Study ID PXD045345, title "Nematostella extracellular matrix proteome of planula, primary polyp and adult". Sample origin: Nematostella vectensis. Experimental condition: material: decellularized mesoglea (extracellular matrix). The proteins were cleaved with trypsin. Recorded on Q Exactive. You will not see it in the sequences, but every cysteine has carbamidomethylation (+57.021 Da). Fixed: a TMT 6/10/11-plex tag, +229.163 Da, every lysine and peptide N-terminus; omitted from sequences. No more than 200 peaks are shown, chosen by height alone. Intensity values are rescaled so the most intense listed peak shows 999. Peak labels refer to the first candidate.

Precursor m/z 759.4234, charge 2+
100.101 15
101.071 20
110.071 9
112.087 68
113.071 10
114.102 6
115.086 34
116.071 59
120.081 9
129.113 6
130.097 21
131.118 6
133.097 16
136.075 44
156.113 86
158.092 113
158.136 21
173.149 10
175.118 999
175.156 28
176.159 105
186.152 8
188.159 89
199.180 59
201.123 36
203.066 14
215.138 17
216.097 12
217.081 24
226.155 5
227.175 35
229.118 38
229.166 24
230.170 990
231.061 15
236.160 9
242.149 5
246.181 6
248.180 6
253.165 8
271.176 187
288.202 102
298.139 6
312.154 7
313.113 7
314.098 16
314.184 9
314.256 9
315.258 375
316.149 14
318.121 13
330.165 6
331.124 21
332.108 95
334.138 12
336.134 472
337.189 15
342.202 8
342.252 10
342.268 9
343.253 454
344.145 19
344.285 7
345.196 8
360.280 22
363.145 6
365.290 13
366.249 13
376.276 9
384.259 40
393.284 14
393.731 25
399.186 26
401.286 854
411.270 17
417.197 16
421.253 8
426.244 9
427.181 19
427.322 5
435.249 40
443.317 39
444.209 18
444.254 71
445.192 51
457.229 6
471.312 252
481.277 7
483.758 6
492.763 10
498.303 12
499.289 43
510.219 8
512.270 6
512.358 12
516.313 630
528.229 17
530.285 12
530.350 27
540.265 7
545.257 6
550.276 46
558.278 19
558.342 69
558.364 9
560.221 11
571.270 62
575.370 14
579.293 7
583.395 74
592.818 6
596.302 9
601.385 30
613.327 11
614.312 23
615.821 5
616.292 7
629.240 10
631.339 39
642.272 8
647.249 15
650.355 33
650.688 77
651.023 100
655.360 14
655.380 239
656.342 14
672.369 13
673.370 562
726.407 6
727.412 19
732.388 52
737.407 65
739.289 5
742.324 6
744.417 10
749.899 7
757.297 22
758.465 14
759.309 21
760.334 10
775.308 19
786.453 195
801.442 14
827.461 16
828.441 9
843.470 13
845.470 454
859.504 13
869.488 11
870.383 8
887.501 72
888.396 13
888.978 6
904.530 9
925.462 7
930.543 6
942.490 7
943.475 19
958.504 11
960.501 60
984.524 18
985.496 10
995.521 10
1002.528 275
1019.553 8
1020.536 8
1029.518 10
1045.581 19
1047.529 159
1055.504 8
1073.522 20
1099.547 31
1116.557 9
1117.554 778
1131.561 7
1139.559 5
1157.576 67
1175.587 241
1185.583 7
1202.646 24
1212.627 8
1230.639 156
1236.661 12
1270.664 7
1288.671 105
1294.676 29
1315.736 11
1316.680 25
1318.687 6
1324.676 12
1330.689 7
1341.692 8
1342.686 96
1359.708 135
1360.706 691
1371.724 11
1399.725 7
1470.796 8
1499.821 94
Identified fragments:
175.12  y1 +R
288.20  y2 +I
401.29  y3 +I
516.31  y4 +D
631.34  y5 +D
732.39  y6 +T
845.47  y7 +L
960.50  y8 +D
1047.53  y9 +S
1175.59  y10 +Q
343.25  b1 +I
471.31  b2 +Q
558.34  b3 +S
673.37  b4 +D
786.45  b5 +L
887.50  b6 +T
1002.53  b7 +D
1117.55  b8 +D
1230.64  b9 +I
158.09  y1-NH3
271.18  y2-NH3
384.26  y3-NH3
498.30  y4-H2O
499.29  y4-NH3
613.33  y5-H2O
614.31  y5-NH3
827.46  y7-H2O
828.44  y7-NH3
942.49  y8-H2O
943.48  y8-NH3
1029.52  y9-H2O
1157.58  y10-H2O
579.29  y10-H2O²⁺
655.36  b4-H2O
656.34  b4-NH3
869.49  b6-H2O
984.52  b7-H2O
985.50  b7-NH3
1099.55  b8-H2O
1212.63  b9-H2O
315.26  a1
443.32  a2
530.35  a3
859.50  a6
1202.65  a9
199.18  internal II-CO
201.12  internal DL-CO
203.07  internal SD
215.14  internal LT
216.10  internal QS
217.08  internal TD
227.18  internal II
229.12  internal DL
231.06  internal DD
298.14  internal SDL-H2O
312.15  internal DLT-H2O
313.11  internal QSD-H2O
314.10  internal TDD-H2O
316.15  internal SDL
330.17  internal DLT
331.12  internal QSD
332.11  internal TDD
342.20  internal DII
344.15  internal DDI
417.20  internal SDLT
444.21  internal QSDL
445.19  internal DLTD
457.23  internal DDII
101.07  Q immonium
112.09  R-NH3 immonium
129.11  R immonium
230.17  intact tag
Candidate sequences:
1. IQSDLTDDIIR (0.99)
Molecular formula: C62[13C]4H113N16[15N]O23
Calculated monoisotopic mass: 1516.8300 Da
Error: +1.5 ppm
Bonds covered: 10 of 10
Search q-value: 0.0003
Neutral mass: 1516.832 Da
Order taken from the database: none